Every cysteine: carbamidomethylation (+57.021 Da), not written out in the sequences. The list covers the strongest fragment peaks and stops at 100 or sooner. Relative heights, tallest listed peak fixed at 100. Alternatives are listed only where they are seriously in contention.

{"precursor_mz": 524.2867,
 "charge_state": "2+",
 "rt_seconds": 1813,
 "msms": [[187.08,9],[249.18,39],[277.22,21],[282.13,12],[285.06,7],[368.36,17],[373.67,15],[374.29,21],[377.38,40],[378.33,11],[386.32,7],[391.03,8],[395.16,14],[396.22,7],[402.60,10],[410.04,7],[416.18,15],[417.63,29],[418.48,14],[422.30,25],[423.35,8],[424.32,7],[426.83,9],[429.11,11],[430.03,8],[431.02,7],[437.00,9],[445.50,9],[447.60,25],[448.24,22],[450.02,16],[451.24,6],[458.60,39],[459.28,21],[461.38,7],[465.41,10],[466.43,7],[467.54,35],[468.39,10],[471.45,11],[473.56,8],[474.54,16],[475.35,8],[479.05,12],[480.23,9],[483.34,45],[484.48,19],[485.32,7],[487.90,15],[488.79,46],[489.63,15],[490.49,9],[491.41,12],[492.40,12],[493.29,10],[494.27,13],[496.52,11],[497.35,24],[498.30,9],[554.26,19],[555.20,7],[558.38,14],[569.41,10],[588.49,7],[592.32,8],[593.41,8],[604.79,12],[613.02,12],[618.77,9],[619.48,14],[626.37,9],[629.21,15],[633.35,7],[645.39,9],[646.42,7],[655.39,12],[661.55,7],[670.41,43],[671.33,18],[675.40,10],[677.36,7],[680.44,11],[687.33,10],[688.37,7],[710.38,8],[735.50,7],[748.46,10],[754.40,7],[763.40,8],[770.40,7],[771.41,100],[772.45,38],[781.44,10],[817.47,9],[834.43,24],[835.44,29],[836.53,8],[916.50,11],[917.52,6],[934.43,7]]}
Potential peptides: {"LYTTM[Oxidation]PVAK[Label:13C(6)15N(2)]": "95%"}
Molecular formula: C41[13C]6H78N8[15N]2O14S
Error: +2.6 ppm
Source protein: Eukaryotic translation initiation factor 3 subunit L (EIF3L, Q9Y262)
Position in protein: 466-474
Species: Homo sapiens
Precursor neutral mass: 1046.559 Da
Peak identities:
249.18 → a2+
277.22 → b2+
386.32 → y7++
422.30 → y4+
423.35 → y4+ isotope
461.38 → b4-H2O+
569.41 → y5+
626.37 → b5+
670.41 → y6+
671.33 → y6+ isotope
754.40 → y7-NH3+
771.41 → y7+
772.45 → y7+ isotope
934.43 → y8+

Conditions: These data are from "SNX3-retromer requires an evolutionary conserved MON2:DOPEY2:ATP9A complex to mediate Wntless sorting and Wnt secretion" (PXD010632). The sample was prepared from Homo sapiens. Sample details: strain: RPE-1; material: cell lysate; extract: GFP nanotrap immunoprecipitation; silac channels: GFP (light), GFP-SNX3 (medium), GFP-SNX12 (heavy). Protease for the digest: trypsin. Precursors were fragmented using CID; instrument: LTQ Orbitrap Velos. Fragment tolerance: 0.5 m/z.